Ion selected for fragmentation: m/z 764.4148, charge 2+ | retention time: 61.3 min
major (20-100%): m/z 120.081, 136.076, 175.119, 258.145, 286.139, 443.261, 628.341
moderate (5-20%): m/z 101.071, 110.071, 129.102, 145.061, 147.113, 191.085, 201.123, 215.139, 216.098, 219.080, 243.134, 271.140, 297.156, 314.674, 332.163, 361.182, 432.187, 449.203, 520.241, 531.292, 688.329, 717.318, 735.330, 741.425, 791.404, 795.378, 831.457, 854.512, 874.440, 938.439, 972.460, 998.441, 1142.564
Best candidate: M(+15.99)ALDNLLANLPQAK [good, 90%]
Mods: oxidation on M1
Molecular formula: C66H114N18O21S
Precursor error: +1.6 ppm
Bonds covered: 6 of 13
From protein: GTPase-activating protein and VPS9 domain-containing protein 1 (Gapvd1, Q6PAR5)
Location: 435-448
Taxon: Mus musculus
Order not fixed by the main ion series: M1-A2, D4-L6, A8-L10, P11-A13
Peak identities: 101.071 immonium Q | 129.102 y1-H2O | 147.113 y1 | 191.085 a2 | 201.123 y2-NH3 | 219.080 b2 | 332.163 b3 | 443.261 y4 | 741.425 y7 | 854.512 y8

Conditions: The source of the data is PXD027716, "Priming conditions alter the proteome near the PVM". Organism: Mus musculus. Conditions of this sample: strain: T. gondii ME49 expressing GFP and luciferase; material: bone marrow-derived dendritic cells; treatment: Toxoplasma gondii infection; time: 2 h post-infection. The sample was digested using trypsin. Recorded with HCD fragmentation (instrument: Q Exactive HF).